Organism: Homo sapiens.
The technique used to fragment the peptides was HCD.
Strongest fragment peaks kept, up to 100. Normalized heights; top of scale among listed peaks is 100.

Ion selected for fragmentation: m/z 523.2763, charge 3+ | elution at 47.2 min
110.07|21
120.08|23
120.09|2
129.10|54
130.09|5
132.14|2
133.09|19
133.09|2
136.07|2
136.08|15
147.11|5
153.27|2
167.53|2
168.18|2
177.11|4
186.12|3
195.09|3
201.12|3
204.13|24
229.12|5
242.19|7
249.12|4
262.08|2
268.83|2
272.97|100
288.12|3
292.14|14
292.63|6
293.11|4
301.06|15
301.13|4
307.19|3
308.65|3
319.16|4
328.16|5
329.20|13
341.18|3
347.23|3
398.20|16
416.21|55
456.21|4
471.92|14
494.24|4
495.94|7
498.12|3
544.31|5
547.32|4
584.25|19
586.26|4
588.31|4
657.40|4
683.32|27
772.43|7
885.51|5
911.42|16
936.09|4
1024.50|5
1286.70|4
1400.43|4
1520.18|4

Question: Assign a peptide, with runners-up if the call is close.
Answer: PGHYEVLDLKPN(deam)GK, confident

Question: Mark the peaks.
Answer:
* 147.11 = y1
* 204.13 = y2
* 319.16 = y3
* 416.21 = y4
* 544.31 = y5
* 657.40 = y6
* 329.20 = y6^2+
* 772.43 = y7
* 885.51 = y8
* 471.92 = y12^3+
* 292.14 = b3
* 584.25 = b5
* 292.63 = b5^2+
* 683.32 = b6
* 911.42 = b8
* 456.21 = b8^2+
* 1024.50 = b9
* 129.10 = y1-18
* 130.09 = y1-17
* 186.12 = y2-18
* 398.20 = y4-18
* 195.09 = GH internal
* 201.12 = EV-28 internal
* 229.12 = EV internal
* 242.19 = LK internal
* 293.11 = YE internal
* 301.13 = HY internal
* 341.18 = KPN(deam) internal
* 110.07 = H immonium
* 136.08 = Y immonium